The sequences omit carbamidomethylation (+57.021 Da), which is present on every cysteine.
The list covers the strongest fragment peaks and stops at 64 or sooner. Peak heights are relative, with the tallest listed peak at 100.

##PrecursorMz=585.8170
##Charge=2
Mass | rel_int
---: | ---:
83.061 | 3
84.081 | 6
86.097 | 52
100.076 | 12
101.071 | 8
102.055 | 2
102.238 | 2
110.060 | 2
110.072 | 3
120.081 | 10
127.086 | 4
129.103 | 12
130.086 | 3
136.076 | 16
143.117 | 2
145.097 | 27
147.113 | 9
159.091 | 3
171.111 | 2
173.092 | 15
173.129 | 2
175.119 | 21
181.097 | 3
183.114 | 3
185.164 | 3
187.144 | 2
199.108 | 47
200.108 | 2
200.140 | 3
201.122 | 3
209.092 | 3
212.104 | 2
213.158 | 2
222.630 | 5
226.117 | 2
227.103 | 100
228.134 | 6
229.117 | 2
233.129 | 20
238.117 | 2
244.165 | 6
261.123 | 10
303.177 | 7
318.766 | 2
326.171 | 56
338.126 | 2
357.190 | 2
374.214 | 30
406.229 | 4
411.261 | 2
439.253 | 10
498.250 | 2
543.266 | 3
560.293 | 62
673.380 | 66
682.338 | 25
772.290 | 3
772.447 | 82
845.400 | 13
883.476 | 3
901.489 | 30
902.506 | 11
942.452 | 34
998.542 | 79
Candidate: ATPEVLWAQR
Confidence: very high
Mods: none; Chemical formula: C53H83N15O15; Theoretical neutral mass: 1169.6193 Da; Protein: CS domain-containing protein (BJF96_g276, A0A2J8CMA8); Taxon: Verticillium dahliae; Neutral mass: 1169.619 Da; Residues the ladder does not order: A1-T2
Ion assignments: 227.103 = PE internal, 772.447 = y6, 998.542 = y8, 673.380 = y5, 560.293 = y4, 326.171 = PEV internal, 86.097 = imm L/I, 199.108 = TP internal, 901.489 = y7, 374.214 = y3, 145.097 = a2, 175.119 = y1, 173.092 = b2, 439.253 = PEVL internal, 101.071 = imm Q, 303.177 = y2, 159.091 = imm W, 543.266 = y4-NH3, 883.476 = y7-H2O, 181.097 = TP-H2O internal, 201.122 = EV-CO internal, 185.164 = VL-CO internal, 209.092 = PE-H2O internal, 102.055 = imm E, 213.158 = VL internal, 229.117 = EV internal, 171.111 = TP-CO internal, 357.190 = y3-NH3

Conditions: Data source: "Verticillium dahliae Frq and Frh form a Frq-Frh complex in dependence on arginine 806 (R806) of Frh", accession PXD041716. The sample analysed here came from Verticillium dahliae JR2. Experimental condition: strain: JR2; material: mycelium; medium: simulated xylem medium; time: 2 days; extract: GFP pull-down eluate. Digestion protease: trypsin. Note that the instrument was Q Exactive HF. Fragment peaks have been charge-reduced to 1+ wherever their charge could be determined.